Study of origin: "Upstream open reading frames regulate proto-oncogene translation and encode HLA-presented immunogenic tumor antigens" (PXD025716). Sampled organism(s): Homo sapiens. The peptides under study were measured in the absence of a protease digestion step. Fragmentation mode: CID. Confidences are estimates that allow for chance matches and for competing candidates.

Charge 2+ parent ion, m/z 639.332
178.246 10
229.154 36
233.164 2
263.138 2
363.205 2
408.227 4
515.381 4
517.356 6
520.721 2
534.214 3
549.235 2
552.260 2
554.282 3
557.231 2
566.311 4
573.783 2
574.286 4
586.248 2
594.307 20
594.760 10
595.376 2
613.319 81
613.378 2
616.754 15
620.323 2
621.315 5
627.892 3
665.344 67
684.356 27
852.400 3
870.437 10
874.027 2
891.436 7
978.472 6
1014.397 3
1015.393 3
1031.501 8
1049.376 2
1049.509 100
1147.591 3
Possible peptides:
1) FIFWAPESAPL	0.99
Formula: C65H88N12O15; Share of listed intensity explained: 78%; Neutral mass: 1276.649 Da; Residues whose order the peaks leave open: F1-F3, P6-E7, P10-L11
Annotated peaks: 229.154 [y2]; 613.319 [y6]; 684.356 [y7]; 870.437 [y8]; 408.227 [b3]; 594.307 [b4]; 665.344 [b5]; 891.436 [b7]; 978.472 [b8]; 1049.509 [b9]; 1031.501 [b9-18]; 233.164 [a2]; 566.311 [a4]